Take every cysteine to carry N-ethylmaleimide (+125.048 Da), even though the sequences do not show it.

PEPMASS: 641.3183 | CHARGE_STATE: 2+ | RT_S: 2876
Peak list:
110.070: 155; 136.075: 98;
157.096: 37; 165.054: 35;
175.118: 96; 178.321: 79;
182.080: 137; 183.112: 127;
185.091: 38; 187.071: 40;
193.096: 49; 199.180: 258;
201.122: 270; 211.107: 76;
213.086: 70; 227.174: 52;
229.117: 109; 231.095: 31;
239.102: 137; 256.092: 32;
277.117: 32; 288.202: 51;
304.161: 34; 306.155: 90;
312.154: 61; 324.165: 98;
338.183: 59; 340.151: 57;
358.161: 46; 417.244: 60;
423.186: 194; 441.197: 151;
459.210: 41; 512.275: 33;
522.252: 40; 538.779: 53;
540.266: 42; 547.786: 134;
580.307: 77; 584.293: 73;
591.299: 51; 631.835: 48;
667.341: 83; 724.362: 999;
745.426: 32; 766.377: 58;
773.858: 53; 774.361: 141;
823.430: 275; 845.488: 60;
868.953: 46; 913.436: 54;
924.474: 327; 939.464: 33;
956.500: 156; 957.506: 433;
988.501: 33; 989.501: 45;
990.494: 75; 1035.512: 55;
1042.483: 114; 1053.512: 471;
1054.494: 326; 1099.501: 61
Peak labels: Y immonium (136.075), VG internal (157.096), y1 (175.118), a2 (201.122), b2-H2O (211.107), ET-H2O internal (213.086), b2 (229.117), ET internal (231.095), y2 (304.161), b3-H2O (340.151), b3 (358.161), y3 (417.244), b4-H2O (441.197), b4 (459.210), b5-H2O (540.266), y4 (580.307), y5 (667.341), y6 (724.362), y7 (823.430), y8 (924.474), y9-H2O (1035.512), y9 (1053.512)
Sequence: EVETVGSYLER - 99%
Modifications: none
Elemental formula: C55H88N14O21
Mass error: -2.2 ppm
Intensity explained: 47%
Cleavages seen: 9 of 10
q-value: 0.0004
Measured neutral mass: 1280.622 Da
Order not fixed by the main ion series: E1-V2

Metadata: The study covers Yarrowia lipolytica and Rhodotorula toruloides. Experimental condition: strain: IFO0880; material: cells; method: label-free data-dependent acquisition, Orbitrap Fusion Lumos. The digesting enzyme was trypsin. The technique used to fragment the peptides was HCD.